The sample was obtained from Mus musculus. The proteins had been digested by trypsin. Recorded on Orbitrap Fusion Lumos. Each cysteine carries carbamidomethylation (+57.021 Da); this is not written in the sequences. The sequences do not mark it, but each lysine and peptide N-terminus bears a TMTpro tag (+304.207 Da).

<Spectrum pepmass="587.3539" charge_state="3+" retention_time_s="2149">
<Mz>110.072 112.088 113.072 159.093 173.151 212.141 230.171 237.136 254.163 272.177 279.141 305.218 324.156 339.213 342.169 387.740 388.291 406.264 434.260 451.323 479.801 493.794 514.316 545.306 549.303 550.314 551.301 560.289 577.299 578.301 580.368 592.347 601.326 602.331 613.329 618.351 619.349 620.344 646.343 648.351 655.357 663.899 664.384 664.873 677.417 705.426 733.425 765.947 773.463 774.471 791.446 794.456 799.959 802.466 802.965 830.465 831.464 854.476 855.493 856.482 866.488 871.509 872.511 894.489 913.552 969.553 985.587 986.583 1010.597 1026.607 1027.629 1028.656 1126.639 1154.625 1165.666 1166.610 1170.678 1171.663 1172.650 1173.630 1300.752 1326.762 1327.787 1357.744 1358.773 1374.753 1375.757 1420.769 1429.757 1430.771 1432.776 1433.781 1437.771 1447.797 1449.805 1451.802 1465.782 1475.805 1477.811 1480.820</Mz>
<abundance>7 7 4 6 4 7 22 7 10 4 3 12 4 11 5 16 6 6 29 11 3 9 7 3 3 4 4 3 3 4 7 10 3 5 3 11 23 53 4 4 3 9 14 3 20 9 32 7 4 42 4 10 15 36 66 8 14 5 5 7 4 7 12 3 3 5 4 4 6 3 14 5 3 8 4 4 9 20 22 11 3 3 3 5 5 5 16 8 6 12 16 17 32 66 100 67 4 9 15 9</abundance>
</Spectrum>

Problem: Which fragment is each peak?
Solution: y1 +K = 451.32; y2 +E = 580.37; y3 +P = 677.42; y3^2+ = 339.21; y4 +P = 774.47; y4^2+ = 387.74; y6 +PR = 1027.63; y6^2+ = 514.32; y8^2+ +WI = 663.90; b1 +E = 434.26; b2 +W = 620.34; b3 +I = 733.43; b4 +P = 830.47; b5 +R = 986.58; b5^2+ = 493.79; b8^2+ +PPE = 655.36; y5-17 = 913.55; y6-17 = 1010.60; b2-18 = 602.33; b5-17 = 969.55; a1 = 406.26; a2 = 592.35; a3 = 705.43; int. PPE = 324.16; imm R-17 = 112.09; imm W = 159.09; intact tag = 305.22

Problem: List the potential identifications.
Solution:
- EWIPRPPEK	0.99

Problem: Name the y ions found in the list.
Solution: y1, y2, y3, y4, y6 and y8.

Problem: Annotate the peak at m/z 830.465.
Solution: The peak at m/z 830.465 is assigned to b4, which represents the first 4 residues (EWIP), charge 1+.